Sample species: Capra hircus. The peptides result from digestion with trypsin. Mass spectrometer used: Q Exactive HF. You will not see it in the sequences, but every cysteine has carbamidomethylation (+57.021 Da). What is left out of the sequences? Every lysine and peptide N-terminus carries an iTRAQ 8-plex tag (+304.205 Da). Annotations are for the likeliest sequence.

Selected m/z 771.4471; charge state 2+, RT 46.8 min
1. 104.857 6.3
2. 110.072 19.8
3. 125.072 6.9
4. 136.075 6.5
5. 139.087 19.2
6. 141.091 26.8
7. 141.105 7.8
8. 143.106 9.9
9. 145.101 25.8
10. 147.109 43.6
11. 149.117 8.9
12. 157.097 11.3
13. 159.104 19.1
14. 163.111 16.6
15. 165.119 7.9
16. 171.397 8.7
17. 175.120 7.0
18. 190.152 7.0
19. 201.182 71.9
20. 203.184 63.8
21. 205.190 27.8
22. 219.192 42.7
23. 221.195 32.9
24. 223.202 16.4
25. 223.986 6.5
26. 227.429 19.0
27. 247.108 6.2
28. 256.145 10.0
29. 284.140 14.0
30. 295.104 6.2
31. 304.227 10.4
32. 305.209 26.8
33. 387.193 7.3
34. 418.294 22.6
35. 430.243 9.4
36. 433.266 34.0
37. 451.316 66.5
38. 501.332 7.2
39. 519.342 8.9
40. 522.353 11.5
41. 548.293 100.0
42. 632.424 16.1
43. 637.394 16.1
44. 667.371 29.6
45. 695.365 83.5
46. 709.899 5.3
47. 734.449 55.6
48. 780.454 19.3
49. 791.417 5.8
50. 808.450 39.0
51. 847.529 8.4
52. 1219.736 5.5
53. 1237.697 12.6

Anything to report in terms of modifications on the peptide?
No, none.

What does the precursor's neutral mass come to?
In daltons, 1540.880, from (m/z − 1.00728) × 2.

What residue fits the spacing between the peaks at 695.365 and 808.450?
The match is leucine or isoleucine (L/I): gap 113.085, residue mass 113.084.

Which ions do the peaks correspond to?
m/z 451.316: y1+ +K
m/z 637.394: y2+ +W
m/z 734.449: y3+ +P
m/z 847.529: y4+ +L
m/z 433.266: b1+ +Q
m/z 548.293: b2+ +D
m/z 695.365: b3+ +F
m/z 808.450: b4+ +L
m/z 791.417: b4-NH3+
m/z 667.371: a3+
m/z 780.454: a4+
m/z 305.209: intact tag

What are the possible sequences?
QDFLPWK, very strong, 99%